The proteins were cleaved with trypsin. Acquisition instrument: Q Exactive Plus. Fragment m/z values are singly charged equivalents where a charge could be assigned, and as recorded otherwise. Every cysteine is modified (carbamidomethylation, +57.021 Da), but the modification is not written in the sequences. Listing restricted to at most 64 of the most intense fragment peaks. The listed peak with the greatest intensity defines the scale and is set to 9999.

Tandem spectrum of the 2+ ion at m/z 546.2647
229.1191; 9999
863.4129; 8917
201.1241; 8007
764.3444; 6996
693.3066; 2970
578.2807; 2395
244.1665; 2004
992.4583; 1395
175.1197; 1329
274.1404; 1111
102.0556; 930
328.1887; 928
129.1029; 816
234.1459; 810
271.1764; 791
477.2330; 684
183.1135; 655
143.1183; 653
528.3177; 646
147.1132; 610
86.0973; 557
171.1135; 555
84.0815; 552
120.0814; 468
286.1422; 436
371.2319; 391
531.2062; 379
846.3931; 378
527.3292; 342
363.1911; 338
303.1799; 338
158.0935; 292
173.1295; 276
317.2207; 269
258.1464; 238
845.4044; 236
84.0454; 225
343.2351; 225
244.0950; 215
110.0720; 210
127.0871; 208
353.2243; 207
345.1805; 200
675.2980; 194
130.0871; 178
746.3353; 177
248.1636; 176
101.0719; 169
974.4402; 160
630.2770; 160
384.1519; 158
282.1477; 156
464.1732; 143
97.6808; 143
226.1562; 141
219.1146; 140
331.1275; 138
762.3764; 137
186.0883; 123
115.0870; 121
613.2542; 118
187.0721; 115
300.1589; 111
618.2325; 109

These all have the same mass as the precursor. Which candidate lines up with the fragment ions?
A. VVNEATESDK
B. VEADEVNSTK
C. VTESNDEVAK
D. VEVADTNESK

VEVADTNESK (D).

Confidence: 99%
Fragment matches: [(84.0454, "immonium E-H2O"), (84.0815, "immonium K-NH3"), (102.0556, "immonium E"), (129.1029, "y1-H2O"), (130.0871, "y1-NH3"), (143.1183, "VA-CO internal"), (147.1132, "y1"), (171.1135, "VA internal"), (187.0721, "AD internal"), (201.1241, "a2"), (229.1191, "b2"), (234.1459, "y2"), (244.0950, "NE internal"), (282.1477, "EVA-H2O internal"), (286.1422, "VAD internal"), (300.1589, "EVA internal"), (328.1887, "b3"), (331.1275, "DTN internal"), (345.1805, "y3-H2O"), (363.1911, "y3"), (477.2330, "y4"), (578.2807, "y5"), (675.2980, "y6-H2O"), (693.3066, "y6"), (746.3353, "y7-H2O"), (764.3444, "y7"), (845.4044, "y8-H2O"), (846.3931, "y8-NH3"), (863.4129, "y8"), (974.4402, "y9-H2O"), (992.4583, "y9")]